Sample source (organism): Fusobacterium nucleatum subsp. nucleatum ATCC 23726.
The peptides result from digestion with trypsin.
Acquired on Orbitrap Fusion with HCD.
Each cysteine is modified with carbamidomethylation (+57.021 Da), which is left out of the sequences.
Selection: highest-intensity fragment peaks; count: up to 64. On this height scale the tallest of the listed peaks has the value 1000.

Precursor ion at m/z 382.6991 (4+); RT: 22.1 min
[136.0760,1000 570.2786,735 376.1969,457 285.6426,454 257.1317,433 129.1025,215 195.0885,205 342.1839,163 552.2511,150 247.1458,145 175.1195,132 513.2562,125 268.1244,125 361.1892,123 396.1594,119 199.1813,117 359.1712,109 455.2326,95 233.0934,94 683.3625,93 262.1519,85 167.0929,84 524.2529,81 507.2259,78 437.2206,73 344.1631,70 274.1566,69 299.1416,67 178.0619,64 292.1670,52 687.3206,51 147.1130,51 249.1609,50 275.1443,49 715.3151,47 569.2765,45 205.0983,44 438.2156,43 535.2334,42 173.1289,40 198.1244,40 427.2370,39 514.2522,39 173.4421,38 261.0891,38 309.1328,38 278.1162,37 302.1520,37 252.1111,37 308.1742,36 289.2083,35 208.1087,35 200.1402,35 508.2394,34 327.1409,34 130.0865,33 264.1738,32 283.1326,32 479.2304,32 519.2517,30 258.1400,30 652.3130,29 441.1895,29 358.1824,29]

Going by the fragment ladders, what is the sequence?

Precursor m/z 382.6991, charge 4+, neutral mass 1526.767 Da.

y series, reading in from the C-terminus, initial value water plus a proton (19.018):
y1 175.1195: +156.1017 = R
y2 262.1519: +87.0324 = S
y3 376.1969: +114.0450 = N
y4 513.2562: +137.0593 = H
y5 570.2786: +57.0224 = G
y6 683.3625: +113.0839 = L/I
End of the y ladder to MH+: 844.41 = an unresolved gap

b series, reading in from the N-terminus, initial value a proton (1.007):
b2 292.1670: +291.1597 = possibly K + Y (order not shown)
b3 455.2326: +163.0656 = Y
b4 569.2765: +114.0439 = N

Joining the ladders at b 569.2765 and y 683.3625: 276.14 = possibly L/I + Y (order not shown)

These steps get as far as (291.1597 Da)YN(276.14 Da)LGHNSR, leaving the gaps open. L stands for leucine or isoleucine, which have the same mass.

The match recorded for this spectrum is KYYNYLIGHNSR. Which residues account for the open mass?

Gap 291.1597 -> KY (291.158)
Gap 276.14 -> YL (276.147)
The whole peptide comes to 1526.763 Da, against 1526.767 measured.

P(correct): 99%
Fragment matches: 136.0760 is imm. Y; 167.0929 is int(GH-CO); 175.1195 is y1; 195.0885 is int(GH); 252.1111 is int(HN); 257.1317 is y4²⁺; 262.1519 is y2; 264.1738 is a2; 274.1566 is b2-H2O; 275.1443 is b2-NH3; 278.1162 is int(YN); 285.6426 is y5²⁺; 292.1670 is b2; 308.1742 is int(IGH); 309.1328 is int(GHN); 342.1839 is y6²⁺; 358.1824 is y3-H2O; 359.1712 is y3-NH3; 376.1969 is y3; 427.2370 is a3; 437.2206 is b3-H2O; 455.2326 is b3; 513.2562 is y4; 552.2511 is b4-NH3; 569.2765 is b4; 570.2786 is y5; 683.3625 is y6; 715.3151 is b5-NH3